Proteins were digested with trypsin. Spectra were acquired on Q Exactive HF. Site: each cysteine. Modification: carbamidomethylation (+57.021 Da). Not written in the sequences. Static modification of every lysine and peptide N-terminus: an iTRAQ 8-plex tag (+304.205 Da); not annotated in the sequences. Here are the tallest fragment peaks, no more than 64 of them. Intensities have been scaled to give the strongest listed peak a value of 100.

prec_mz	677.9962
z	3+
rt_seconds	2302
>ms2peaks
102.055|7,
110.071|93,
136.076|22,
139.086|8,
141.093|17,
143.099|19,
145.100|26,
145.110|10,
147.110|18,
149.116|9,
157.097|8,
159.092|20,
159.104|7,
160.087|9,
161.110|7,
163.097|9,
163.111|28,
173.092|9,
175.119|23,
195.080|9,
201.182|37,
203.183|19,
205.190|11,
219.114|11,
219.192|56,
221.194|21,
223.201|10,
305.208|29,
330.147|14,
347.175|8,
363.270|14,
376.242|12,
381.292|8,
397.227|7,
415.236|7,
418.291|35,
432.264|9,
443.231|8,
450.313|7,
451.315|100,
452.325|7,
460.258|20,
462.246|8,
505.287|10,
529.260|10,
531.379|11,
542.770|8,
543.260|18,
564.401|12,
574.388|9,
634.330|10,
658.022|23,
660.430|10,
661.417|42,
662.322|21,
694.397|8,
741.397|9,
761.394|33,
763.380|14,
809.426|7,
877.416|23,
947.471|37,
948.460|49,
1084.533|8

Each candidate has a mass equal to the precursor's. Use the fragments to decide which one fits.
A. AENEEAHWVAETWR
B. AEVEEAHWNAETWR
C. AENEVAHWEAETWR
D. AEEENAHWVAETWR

D = AEEENAHWVAETWR.

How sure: confident
Assigned peaks:
y1+	175.119
y3+	462.246
y5+	662.322
y6+	761.394
y7+	947.471
y8+	1084.533
y8++	542.770
b2+	505.287
b3+	634.330
b4+	763.380
b5+	877.416
b6+	948.460
b7++	543.260
immonium E	102.055
immonium H	110.071
immonium W	159.092